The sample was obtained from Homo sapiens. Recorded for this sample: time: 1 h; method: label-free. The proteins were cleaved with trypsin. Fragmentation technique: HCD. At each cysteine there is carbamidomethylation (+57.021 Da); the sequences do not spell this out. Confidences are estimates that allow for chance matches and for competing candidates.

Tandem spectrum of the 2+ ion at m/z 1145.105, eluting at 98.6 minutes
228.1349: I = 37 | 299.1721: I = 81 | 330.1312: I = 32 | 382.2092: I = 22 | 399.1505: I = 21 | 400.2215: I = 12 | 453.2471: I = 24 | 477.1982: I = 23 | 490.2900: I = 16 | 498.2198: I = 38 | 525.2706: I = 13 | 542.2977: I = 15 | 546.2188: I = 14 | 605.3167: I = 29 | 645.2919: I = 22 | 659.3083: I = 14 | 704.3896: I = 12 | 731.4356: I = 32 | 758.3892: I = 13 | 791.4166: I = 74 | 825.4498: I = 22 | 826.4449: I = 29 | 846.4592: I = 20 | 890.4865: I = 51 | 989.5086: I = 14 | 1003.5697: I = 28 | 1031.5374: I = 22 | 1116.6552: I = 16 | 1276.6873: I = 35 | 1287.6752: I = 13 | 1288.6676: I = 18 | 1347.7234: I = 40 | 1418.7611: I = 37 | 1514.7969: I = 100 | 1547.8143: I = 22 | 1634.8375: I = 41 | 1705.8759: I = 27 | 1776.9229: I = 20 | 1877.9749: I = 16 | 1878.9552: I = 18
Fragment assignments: y4 = 490.2900 | y5 = 605.3167 | y6 = 704.3896 | y7 = 791.4166 | y8 = 890.4865 | y9 = 1003.5697 | y10 = 1116.6552 | y11 = 1276.6873 | y12 = 1347.7234 | y13 = 1418.7611 | y14 = 1547.8143 | y15 = 1634.8375 | y16 = 1705.8759 | y17 = 1776.9229 | y18 = 1877.9749 | y20(2+) = 1031.5374 | b2 = 228.1349 | b3 = 299.1721 | NALT internal = 400.2215
Peptide: INALTAASEAACLIVSVDETIK 99%
Modifications: only the fixed ones
Theoretical neutral mass: 2288.1934 Da
Intensity explained: 54%
Cleavages seen: 17 of 21
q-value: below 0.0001
Organism: Homo sapiens
Measured neutral mass: 2288.195 Da
Stretches of unproven order: I1-N2, E19-K22